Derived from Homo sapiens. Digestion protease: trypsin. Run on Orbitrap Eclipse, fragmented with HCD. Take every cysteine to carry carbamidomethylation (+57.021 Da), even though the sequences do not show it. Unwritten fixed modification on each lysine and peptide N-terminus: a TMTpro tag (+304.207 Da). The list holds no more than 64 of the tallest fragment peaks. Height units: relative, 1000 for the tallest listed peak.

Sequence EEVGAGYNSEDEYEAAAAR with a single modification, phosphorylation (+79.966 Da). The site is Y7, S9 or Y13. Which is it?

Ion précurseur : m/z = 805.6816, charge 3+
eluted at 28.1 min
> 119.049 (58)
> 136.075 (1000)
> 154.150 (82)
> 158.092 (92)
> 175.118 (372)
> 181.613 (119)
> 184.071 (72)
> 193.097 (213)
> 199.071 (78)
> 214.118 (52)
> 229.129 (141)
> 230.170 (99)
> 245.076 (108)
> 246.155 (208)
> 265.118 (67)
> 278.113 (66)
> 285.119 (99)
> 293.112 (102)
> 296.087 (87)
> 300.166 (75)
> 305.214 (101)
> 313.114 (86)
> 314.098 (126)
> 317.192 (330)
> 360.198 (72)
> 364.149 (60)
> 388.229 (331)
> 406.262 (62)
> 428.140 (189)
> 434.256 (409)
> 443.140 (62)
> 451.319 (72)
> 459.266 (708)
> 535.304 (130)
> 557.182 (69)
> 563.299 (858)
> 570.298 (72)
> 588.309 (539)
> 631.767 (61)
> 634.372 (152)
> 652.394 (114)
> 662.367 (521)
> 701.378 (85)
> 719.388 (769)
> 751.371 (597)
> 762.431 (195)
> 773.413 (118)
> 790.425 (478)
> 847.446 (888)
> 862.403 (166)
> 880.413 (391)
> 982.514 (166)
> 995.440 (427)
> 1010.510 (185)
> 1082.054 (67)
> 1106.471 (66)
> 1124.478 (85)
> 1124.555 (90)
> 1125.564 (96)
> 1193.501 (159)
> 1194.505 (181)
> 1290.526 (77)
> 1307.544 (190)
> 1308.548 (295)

The answer is S9, corresponding to EEVGAGYNS[+79.9663]EDEYEAAAAR. b7 at 1010.510 and b8 at 1124.555 can be explained by S9 but not by Y7. Judged by y7 at 751.371, y8 at 880.413 and y9 at 995.440, the fit is to S9 and not to Y13.

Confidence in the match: secure
Peak labels: {"immonium Y": 136.075, "y1-NH3": 158.092, "y1": 175.118, "int. AAA": 214.118, "y2-NH3": 229.129, "int. ED": 245.076, "y2": 246.155, "int. EY-CO": 265.118, "int. YN": 278.113, "int. EY": 293.112, "y3-NH3": 300.166, "cleaved tag": 305.214, "y3": 317.192, "int. YEA": 364.149, "y4": 388.229, "a1": 406.262, "b1": 434.256, "y5": 459.266, "a2": 535.304, "b2": 563.299, "y6-H2O": 570.298, "y6": 588.309, "a3": 634.372, "b3": 662.367, "b4-H2O": 701.378, "b4": 719.388, "y7": 751.371, "a5": 762.431, "b5": 790.425, "b6": 847.446, "y8-H2O": 862.403, "y8": 880.413, "a7": 982.514, "y9": 995.440, "b7": 1010.510, "y10-H2O": 1106.471, "y10": 1124.478, "b8": 1124.555, "b8 M+1": 1125.564, "y11-H3PO4": 1193.501, "y11-H3PO4 M+1": 1194.505, "y12-H3PO4": 1307.544, "y12-H3PO4 M+1": 1308.548}